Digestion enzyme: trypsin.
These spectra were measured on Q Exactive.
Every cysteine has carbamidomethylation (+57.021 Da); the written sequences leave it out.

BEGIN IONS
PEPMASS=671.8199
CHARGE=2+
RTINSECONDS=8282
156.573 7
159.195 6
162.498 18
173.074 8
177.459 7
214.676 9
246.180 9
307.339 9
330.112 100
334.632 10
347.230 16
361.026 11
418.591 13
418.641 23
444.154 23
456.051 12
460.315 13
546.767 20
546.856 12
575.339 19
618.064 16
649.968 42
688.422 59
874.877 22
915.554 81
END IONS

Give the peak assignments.
b3-H3PO4 (330.11), y8 (915.55), y6 (688.42), b4-H3PO4 (444.15), y5 (575.34), y3 (347.23), y4 (460.32), y2 (246.18)

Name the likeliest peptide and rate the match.
S[Phospho]MENLLDITVK
Probability: 99%
Close rivals: none found

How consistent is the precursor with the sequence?
Theoretical m/z = 671.8198, thus error = +0.1 ppm.

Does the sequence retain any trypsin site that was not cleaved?
The peptide contains none.

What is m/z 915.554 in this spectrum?
Ion y8 is the peak at m/z 915.554: the last 8 residues (NLLDITVK), charge 1+.